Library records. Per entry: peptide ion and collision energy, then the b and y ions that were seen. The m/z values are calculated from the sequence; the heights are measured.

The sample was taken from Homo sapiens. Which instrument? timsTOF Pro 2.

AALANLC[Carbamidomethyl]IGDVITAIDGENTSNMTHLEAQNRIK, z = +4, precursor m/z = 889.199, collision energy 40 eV
256.166 ... 1.00 <b3>
416.298 ... 0.86 <y3>
441.246 ... 0.53 <b5>
554.330 ... 0.72 <b6>
670.859 ... 0.40 <y11(2+)>
714.360 ... 0.40 <b7>
727.880 ... 0.54 <y12(2+)>
729.437 ... 0.51 <y6>
771.396 ... 0.63 <y13(2+)>
827.444 ... 0.73 <b8>
878.942 ... 0.58 <y15(2+)>
884.466 ... 0.84 <b9>
971.563 ... 0.57 <y8>
971.974 ... 0.65 <y17(2+)>
999.493 ... 0.49 <b10>
1029.487 ... 0.89 <y18(2+)>
1086.029 ... 0.85 <y19(2+)>
1098.561 ... 0.49 <b11>
1108.622 ... 0.56 <y9>
1121.548 ... 0.95 <y20(2+)>
1172.072 ... 0.68 <y21(2+)>
1211.645 ... 0.64 <b12>
1228.614 ... 0.58 <y22(2+)>
1364.172 ... 0.66 <y25(2+)>
1383.730 ... 0.28 <b14>

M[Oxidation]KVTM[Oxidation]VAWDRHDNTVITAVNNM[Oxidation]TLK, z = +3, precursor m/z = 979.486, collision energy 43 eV
375.206 ... 1.00 <b3>
622.323 ... 0.88 <y5>
736.366 ... 0.75 <y6>
965.469 ... 0.36 <b16(2+)>
979.474 ... 0.70 <b8>
979.492 ... 0.57 <y17(2+)>
1072.531 ... 1.00 <y18(2+)>
1281.626 ... 0.67 <y22(2+)>
1395.672 ... 0.54 <b24(2+)>

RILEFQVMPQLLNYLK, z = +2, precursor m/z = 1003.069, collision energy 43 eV
423.260 ... 1.00 <y3>
537.303 ... 0.62 <y4>
886.515 ... 0.67 <b7>
988.583 ... 0.66 <y8>
1017.555 ... 0.55 <b8>
1242.666 ... 0.38 <b10>

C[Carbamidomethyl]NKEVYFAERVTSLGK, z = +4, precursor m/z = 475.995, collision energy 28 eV
317.218 ... 0.41 <y3>
403.176 ... 0.38 <b3>
404.250 ... 0.47 <y4>
445.259 ... 0.22 <y8(2+)>
480.777 ... 1.00 <y9(2+)>
532.218 ... 0.97 <b4>
554.311 ... 0.64 <y10(2+)>
604.366 ... 0.22 <y6>
631.287 ... 0.41 <b5>
635.843 ... 0.33 <y11(2+)>
760.468 ... 0.58 <y7>
794.350 ... 0.19 <b6>
889.510 ... 0.25 <y8>
960.547 ... 0.35 <y9>
1107.616 ... 0.19 <y10>

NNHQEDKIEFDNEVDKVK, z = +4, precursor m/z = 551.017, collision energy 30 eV
294.689 ... 0.71 <y5(2+)>
366.152 ... 0.38 <b3>
374.276 ... 0.49 <y3>
473.746 ... 0.75 <y8(2+)>
489.303 ... 0.77 <y4>
494.211 ... 0.63 <b4>
547.280 ... 0.75 <y9(2+)>
554.755 ... 0.44 <b9(2+)>
588.372 ... 0.47 <y5>
623.253 ... 0.43 <b5>
628.289 ... 0.61 <b10(2+)>
668.343 ... 0.60 <y11(2+)>
685.802 ... 0.74 <b11(2+)>
717.414 ... 0.63 <y6>
732.391 ... 0.44 <y12(2+)>
738.280 ... 0.77 <b6>
742.824 ... 0.79 <b12(2+)>
789.904 ... 0.60 <y13(2+)>
807.345 ... 1.00 <b13(2+)>
831.457 ... 0.24 <y7>
866.375 ... 0.21 <b7>
914.393 ... 0.57 <b15(2+)>
918.455 ... 0.40 <y15(2+)>
946.484 ... 0.43 <y8>
1108.502 ... 0.19 <b9>
1222.595 ... 0.07 <y10>
1335.679 ... 0.52 <y11>

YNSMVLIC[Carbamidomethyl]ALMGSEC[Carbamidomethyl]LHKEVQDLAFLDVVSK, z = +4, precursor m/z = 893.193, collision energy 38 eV
234.145 ... 0.68 <y2>
278.114 ... 1.00 <b2>
365.146 ... 0.53 <b3>
496.186 ... 0.70 <b4>
595.254 ... 0.78 <b5>
617.838 ... 0.91 <y11(2+)>
660.393 ... 0.38 <y6>
708.339 ... 0.71 <b6>
807.461 ... 0.18 <y7>
821.423 ... 0.83 <b7>
878.498 ... 0.68 <y8>
981.453 ... 0.71 <b8>
991.582 ... 0.37 <y9>
1052.490 ... 0.10 <b9>
1109.065 ... 0.77 <y19(2+)>
1137.575 ... 0.71 <y20(2+)>
1203.096 ... 0.70 <y21(2+)>
1295.156 ... 0.73 <y23(2+)>

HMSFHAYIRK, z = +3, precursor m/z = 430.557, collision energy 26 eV
320.637 ... 0.57 <b5(2+)>
356.139 ... 0.37 <b3>
356.155 ... 0.80 <b6(2+)>
394.232 ... 0.49 <y6(2+)>
416.298 ... 0.28 <y3>
503.207 ... 0.51 <b4>
576.803 ... 0.51 <y9(2+)>
579.361 ... 1.00 <y4>
640.266 ... 0.57 <b5>
650.398 ... 0.53 <y5>
711.303 ... 0.22 <b6>
787.457 ... 0.36 <y6>
1021.558 ... 0.08 <y8>

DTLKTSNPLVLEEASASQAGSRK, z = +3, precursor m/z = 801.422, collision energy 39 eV
367.201 ... 0.66 <y7(2+)>
380.695 ... 0.31 <b7(2+)>
447.267 ... 0.56 <y4>
481.754 ... 0.75 <y10(2+)>
518.305 ... 0.51 <y5>
546.276 ... 0.56 <y11(2+)>
559.309 ... 0.47 <b5>
646.363 ... 0.22 <y6>
667.339 ... 0.75 <y13(2+)>
756.401 ... 0.16 <b14(2+)>
760.384 ... 0.31 <b7>
804.432 ... 0.50 <y8>
821.942 ... 0.65 <y16(2+)>
891.464 ... 0.36 <y9>
922.479 ... 0.75 <y18(2+)>
962.501 ... 0.06 <y10>
973.003 ... 1.00 <y19(2+)>
1069.589 ... 0.71 <b10>
1091.544 ... 0.16 <y11>
1220.587 ... 0.44 <y12>

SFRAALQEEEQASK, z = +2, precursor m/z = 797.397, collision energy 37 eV
433.241 ... 1.00 <y4>
562.283 ... 0.61 <y5>
646.367 ... 0.57 <b6>
691.326 ... 0.67 <y6>
774.426 ... 0.37 <b7>
903.468 ... 0.82 <b8>
948.427 ... 0.21 <y8>
1032.511 ... 0.82 <b9>
1161.553 ... 0.42 <b10>

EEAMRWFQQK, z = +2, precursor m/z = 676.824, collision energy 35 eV
259.092 ... 0.38 <b2>
275.171 ... 0.66 <y2>
330.130 ... 0.52 <b3>
403.230 ... 0.64 <y3>
550.298 ... 0.47 <y4>
617.271 ... 0.59 <b5>
736.378 ... 0.45 <y5>
803.350 ... 0.39 <b6>
892.479 ... 0.62 <y6>
950.419 ... 0.91 <b7>
1023.519 ... 0.34 <y7>
1078.477 ... 0.43 <b8>
1094.556 ... 0.32 <y8>
1206.536 ... 1.00 <b9>

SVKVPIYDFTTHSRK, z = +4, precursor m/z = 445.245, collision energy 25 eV
365.204 ... 0.80 <y6(2+)>
390.246 ... 0.74 <y3>
414.271 ... 0.53 <b4>
496.251 ... 1.00 <y8(2+)>
511.324 ... 0.69 <b5>
527.305 ... 0.61 <y4>
577.783 ... 0.91 <y9(2+)>
624.408 ... 0.29 <b6>
628.353 ... 0.58 <y5>
729.400 ... 0.61 <y6>
876.469 ... 0.40 <y7>
1154.559 ... 0.24 <y9>